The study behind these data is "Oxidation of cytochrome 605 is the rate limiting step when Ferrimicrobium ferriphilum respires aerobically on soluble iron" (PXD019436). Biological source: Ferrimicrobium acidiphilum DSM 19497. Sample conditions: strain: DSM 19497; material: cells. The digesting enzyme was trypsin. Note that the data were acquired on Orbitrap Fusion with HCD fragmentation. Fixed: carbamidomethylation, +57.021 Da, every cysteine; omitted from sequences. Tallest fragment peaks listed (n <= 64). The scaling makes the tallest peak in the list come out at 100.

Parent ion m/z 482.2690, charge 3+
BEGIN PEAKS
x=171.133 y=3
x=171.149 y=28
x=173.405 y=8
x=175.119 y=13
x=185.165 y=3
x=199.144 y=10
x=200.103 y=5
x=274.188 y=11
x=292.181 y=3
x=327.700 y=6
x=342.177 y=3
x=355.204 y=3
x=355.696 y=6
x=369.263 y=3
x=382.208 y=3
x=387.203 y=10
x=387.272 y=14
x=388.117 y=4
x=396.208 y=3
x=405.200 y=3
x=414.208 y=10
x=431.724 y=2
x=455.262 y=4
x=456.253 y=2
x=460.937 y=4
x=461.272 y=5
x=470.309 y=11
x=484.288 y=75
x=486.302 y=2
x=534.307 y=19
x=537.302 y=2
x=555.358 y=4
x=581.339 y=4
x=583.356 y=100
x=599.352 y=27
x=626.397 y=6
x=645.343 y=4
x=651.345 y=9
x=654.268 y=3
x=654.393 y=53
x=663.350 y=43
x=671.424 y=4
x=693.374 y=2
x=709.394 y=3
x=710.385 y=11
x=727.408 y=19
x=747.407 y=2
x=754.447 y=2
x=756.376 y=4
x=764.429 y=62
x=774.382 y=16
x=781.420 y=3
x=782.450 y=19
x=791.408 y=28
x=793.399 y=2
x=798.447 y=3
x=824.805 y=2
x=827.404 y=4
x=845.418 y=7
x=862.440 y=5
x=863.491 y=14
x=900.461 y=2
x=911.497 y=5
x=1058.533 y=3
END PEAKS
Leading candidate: RLVDVAQEM[Oxidation]IVR (confidence 0.99)
Modified residues: oxidation on M9 | Error: -1.1 ppm | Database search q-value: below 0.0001 | From protein: DNA-directed RNA polymerase subunit beta' (rpoC, A0A0D8FX28) | Protein positions: 872-883 | Protein's organism: Ferrimicrobium acidiphilum | Precursor neutral mass: 1443.785 Da | Stretches of unproven order: R1-V3
Fragment ions:
175.119	y1+
200.103	AQ internal
274.188	y2+
292.181	b5++
327.700	b6++
369.263	b3+
387.203	y6-H2O++
387.272	y3+
396.208	y6++
431.724	y7++
456.253	b8++
460.937	parent-CH4SO+++
461.272	parent-CH4SO+++ iso1
470.309	y4-CH4SO+
484.288	b4+
534.307	y4+
555.358	a5+
583.356	b5+
599.352	y5-CH4SO+
626.397	a6+
645.343	y5-H2O+
654.393	b6+
663.350	y5+
727.408	y6-CH4SO+
774.382	y6-NH3+
782.450	b7+
791.408	y6+
798.447	y7-CH4SO+
845.418	y7-NH3+
862.440	y7+
911.497	b8+
1058.533	b9+